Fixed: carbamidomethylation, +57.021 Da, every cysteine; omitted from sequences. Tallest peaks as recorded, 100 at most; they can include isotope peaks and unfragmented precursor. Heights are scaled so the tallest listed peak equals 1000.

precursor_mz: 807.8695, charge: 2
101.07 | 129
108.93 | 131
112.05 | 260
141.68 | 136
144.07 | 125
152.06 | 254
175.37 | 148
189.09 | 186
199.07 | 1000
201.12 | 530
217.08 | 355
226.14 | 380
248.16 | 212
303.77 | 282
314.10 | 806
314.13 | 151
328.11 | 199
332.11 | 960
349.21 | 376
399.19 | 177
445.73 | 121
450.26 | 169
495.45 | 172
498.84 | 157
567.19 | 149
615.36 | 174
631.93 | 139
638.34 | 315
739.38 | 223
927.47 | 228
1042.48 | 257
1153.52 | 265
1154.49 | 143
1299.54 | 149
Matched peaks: 248.16: y2; 349.21: y3; 450.26: y4; 638.34: y6; 739.38: y7; 927.47: y9; 1042.48: y10; 217.08: b2; 332.11: b3; 1153.52: y11-NH3; 199.07: b2-H2O; 314.10: b3-H2O; 189.09: a2; 101.07: immonium Q
Leading candidate: DTDIQDTSTSTTTTK (0.99)
Chemical formula: C63H107N17O32
Monoisotopic mass: 1613.7268 Da
Mass error: -1.5 ppm
Cleavages seen: 9 of 14
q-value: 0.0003
Observed mass: 1613.724 Da

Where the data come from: Species of origin: Drosophila melanogaster. Sample conditions: extract: affinity pull-down. Peptides were generated by digestion with trypsin. Instrument = Q Exactive; fragmentation = HCD.